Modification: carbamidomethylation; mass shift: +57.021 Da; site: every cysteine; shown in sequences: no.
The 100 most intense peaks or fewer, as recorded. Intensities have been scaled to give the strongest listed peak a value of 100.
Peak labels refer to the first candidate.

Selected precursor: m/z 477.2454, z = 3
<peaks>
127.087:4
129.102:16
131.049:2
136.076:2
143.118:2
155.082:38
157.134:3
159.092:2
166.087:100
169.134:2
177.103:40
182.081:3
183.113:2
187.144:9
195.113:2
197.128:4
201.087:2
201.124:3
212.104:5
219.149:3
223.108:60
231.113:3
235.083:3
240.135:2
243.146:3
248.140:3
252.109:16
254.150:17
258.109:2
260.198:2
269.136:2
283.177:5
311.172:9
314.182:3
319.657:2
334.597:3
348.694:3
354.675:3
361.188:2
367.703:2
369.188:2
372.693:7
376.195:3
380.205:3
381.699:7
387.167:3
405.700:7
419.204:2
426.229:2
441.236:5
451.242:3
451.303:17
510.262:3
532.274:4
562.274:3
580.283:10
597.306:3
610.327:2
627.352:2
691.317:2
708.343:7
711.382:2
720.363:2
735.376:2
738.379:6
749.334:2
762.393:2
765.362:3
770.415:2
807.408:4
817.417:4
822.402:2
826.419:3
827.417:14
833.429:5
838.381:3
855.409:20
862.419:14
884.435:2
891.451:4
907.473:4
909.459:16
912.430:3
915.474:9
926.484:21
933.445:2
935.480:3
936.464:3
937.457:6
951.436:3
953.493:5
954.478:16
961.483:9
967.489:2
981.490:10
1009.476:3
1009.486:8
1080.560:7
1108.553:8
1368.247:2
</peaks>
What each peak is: y1 +F 166.087, y2 +G 223.108, b2 +HN 252.109, b3 +K 380.205, b4 +A 451.242, b5 +E 580.283, b6 +Q 708.343, b6++ 354.675, b7 +F 855.409, b8 +V 954.478, b10 +PG 1108.553, y4-H2O 361.188, y9-H2O 961.483, b2-NH3 235.083, b5-H2O 562.274, b6-NH3 691.317, b7-NH3 838.381, b7-H2O++ 419.204, b8-H2O 936.464, b8-NH3 937.457, a7 827.417, a8 926.484, a10 1080.560, int. VPG 254.150, int. PGVG 311.172, int. NKA 314.182
Match: HNKAEQFVPGVGF
Conf.: 0.99
Other candidates: none in contention
Elemental formula: C66H96N18O18 | Theoretical neutral mass: 1428.7150 Da | Error: -0.4 ppm | Bond coverage: 10 of 12 | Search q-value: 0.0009 | Protein: Cytochrome c oxidase subunit 6A, mitochondrial (cox-6A, Q20779) | Order not fixed by the main ion series: H1-N2, P9-G10

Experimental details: Sample from Caenorhabditis elegans. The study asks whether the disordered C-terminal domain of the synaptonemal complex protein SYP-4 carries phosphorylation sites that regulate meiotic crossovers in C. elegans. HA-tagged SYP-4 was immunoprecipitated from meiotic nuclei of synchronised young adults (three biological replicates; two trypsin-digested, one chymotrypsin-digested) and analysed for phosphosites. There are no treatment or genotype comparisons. Experimental condition: strain: syp-4::ha(ie29); gfp::cosa-1(meIs8); genotype: HA-tagged SYP-4, GFP-tagged COSA-1; material: meiotic nuclei from germline; time: young adult (48 hours after L1); medium: peptone-enriched nematode growth medium with E. coli OP50; treatment: bait: anti-HA antibody (SYP-4::HA); extract: anti-HA immunoprecipitation, in-gel digestion. The proteins had been digested by chymotrypsin.